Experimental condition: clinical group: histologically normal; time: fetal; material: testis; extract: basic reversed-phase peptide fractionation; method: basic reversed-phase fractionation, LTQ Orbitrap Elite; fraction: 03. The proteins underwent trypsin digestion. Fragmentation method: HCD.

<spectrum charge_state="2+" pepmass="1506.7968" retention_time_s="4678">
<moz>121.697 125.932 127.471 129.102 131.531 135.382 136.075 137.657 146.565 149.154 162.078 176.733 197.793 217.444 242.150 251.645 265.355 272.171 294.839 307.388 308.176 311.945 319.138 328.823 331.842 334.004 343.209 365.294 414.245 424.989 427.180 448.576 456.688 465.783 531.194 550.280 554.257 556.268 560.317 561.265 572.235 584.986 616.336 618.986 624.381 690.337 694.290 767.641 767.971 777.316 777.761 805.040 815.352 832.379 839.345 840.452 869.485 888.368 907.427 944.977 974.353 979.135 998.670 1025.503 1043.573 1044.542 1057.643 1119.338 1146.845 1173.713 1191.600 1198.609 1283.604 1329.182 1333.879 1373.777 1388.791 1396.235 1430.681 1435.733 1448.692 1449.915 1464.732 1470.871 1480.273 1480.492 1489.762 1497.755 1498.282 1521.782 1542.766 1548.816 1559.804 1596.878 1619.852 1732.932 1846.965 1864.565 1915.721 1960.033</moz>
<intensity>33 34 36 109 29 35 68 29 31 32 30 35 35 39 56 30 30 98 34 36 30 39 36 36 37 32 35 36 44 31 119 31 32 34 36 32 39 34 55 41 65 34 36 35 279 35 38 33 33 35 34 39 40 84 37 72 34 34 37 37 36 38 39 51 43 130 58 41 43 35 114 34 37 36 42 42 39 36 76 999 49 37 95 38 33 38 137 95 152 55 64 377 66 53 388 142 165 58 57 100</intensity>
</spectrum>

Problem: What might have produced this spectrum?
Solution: QLDSYKNGFLNLALPFFGFSEPLAAPR - good, 90%

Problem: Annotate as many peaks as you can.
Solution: 272.17 (y2) | 343.21 (y3) | 414.25 (y4) | 624.38 (y6) | 840.45 (y8) | 1044.54 (y10) | 1191.60 (y11) | 1435.73 (y13) | 1548.82 (y14) | 1619.85 (y15) | 1732.93 (y16) | 1846.97 (y17) | 242.15 (b2) | 1464.73 (b13) | 427.18 (b4-NH3) | 832.38 (b7-NH3) | 1559.80 (b14-H2O) | 1497.76 (precursor-H2O(2+)) | 1498.28 (precursor-NH3(2+)) | 319.14 (int. NGF) | 136.08 (immonium Y)

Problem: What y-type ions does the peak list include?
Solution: y2, y3, y4, y6, y8, y10, y11, y13, y14, y15, y16 and y17.

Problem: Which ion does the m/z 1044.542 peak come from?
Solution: The peak at m/z 1044.542 belongs to y10, i.e. the last 10 residues (GFSEPLAAPR), charge 1+.

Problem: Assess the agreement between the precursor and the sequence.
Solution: By calculation the m/z is 1506.7845, which means an error of +8.1 ppm.